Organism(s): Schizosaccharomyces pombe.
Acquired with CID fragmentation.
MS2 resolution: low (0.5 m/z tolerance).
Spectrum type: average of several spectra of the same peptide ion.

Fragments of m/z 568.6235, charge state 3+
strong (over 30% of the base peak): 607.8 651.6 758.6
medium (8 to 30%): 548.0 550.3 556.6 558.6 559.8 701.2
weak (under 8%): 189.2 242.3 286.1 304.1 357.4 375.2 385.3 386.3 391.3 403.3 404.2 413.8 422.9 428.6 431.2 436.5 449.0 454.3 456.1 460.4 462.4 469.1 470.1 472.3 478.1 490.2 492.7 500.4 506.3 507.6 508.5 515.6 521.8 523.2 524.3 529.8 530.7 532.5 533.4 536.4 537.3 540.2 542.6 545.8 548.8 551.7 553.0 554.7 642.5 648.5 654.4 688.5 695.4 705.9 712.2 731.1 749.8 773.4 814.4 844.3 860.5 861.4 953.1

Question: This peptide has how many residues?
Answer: A total of 16 residues.

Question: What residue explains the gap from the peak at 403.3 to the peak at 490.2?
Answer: That is a gap of 86.9, so it matches serine (S) (residue mass 87.0).

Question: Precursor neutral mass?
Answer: 1702.849 Da = 3 × (m/z − 1.00728).

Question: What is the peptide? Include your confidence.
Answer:
* STDVSPTRPDSISSVR - secure, 99%

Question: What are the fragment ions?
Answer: 648.5 (y6), 860.5 (y8 +PD), 607.8 (y11++ +PTR), 651.6 (y12++ +S), 701.2 (y13++ +V), 758.6 (y14++ +D), 189.2 (b2 +ST), 304.1 (b3 +D), 403.3 (b4 +V), 490.2 (b5 +S), 688.5 (b7 +PT), 550.3 (y10-H2O++), 286.1 (b3-H2O), 385.3 (b4-H2O), 472.3 (b5-H2O), 404.2 (b4 M+1), 861.4 (y8 M+1)

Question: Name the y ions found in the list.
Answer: y6, y8, y11, y12, y13 and y14.

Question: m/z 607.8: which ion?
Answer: Identity of m/z 607.8: y11++ - the last 11 residues (PTRPDSISSVR), charge 2+.